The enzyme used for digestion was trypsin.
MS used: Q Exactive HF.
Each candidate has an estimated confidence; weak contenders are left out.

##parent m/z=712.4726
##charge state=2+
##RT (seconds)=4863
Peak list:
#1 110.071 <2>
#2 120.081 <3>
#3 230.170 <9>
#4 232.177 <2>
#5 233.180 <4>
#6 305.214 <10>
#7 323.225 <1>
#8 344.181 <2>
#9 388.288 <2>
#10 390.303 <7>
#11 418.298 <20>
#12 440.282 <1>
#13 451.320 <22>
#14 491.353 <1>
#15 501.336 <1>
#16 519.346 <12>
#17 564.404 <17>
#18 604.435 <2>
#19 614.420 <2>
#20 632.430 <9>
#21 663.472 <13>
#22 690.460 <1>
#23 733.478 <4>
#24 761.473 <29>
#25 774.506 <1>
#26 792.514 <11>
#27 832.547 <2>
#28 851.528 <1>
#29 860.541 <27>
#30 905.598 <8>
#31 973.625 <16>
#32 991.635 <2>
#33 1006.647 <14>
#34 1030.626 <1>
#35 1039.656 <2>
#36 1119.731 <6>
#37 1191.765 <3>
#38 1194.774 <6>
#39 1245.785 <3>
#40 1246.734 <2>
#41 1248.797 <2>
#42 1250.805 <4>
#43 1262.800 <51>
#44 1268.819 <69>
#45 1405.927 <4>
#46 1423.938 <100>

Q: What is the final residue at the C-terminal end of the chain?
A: Lysine, written K.

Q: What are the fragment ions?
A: y1 (451.320), y2 (564.404), y3 (663.472), y4 (792.514), y5 (905.598), y6 (1006.647), b1 (418.298), b2 (519.346), b3 (632.430), b4 (761.473), b5 (860.541), b6 (973.625), y4-H2O (774.506), b2-H2O (501.336), b3-H2O (614.420), a1 (390.303), a2 (491.353), a3 (604.435), a4 (733.478), a5 (832.547), p (1423.938), int(TLE) (344.181), tag ion (305.214)

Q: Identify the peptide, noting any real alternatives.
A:
* (+304.21)-LTLEVLK(+304.21) 99%

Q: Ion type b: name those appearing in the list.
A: b1, b2, b3, b4, b5 and b6.

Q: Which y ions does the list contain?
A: y1, y2, y3, y4, y5 and y6.